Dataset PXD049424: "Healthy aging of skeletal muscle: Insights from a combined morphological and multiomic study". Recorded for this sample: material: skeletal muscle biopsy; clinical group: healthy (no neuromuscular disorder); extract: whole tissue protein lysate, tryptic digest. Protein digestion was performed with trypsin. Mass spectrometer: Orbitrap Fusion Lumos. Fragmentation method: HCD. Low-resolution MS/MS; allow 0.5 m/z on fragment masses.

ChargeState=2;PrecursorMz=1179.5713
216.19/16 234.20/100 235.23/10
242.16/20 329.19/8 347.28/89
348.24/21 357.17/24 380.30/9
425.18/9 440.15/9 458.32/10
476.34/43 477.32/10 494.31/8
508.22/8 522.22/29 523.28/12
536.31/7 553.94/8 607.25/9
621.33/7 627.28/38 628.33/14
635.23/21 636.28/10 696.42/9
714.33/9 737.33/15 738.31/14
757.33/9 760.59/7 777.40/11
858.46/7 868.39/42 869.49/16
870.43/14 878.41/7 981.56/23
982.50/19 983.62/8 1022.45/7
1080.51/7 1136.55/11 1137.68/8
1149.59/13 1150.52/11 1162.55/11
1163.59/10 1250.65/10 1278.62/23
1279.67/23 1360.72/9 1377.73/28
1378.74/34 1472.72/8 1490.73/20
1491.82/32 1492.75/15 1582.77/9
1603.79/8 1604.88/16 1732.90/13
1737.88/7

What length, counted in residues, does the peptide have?
A total of 20 residues.

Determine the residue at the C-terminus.
K (lysine).

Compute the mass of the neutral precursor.
Computed: 2357.128 Da. Method: (m/z − 1.00728) × 2.

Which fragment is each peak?
y2 +SK 234.20 | y3 +I 347.28 | y4 +E 476.34 | y5 +C[+47.9847] 627.28 | y7 +LQ 868.39 | y8 +I 981.56 | y9 +V 1080.51 | y15 1737.88 | b2 +LQ 242.16 | b3 +D 357.17 | b5 +YT 621.33 | b7 +GV 777.40 | b10 +EKD 1149.59 | b11 +E 1278.62 | b12 +V 1377.73 | b13 +I 1490.73 | b14 +L 1603.79 | y2-H2O 216.19 | y4-H2O 458.32 | y6-H2O 737.33 | b12-NH3 1360.72 | b13-H2O 1472.72 | a3 329.19 | a8 878.41 | a11 1250.65 | y4 isotope 477.32 | y5 isotope 628.33 | b10 isotope 1150.52 | b11 isotope 1279.67

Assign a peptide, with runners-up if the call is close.
LQDYTGVEKDEVILQC[+47.9847]EISK
Confidence in the match: fairly confident, 90%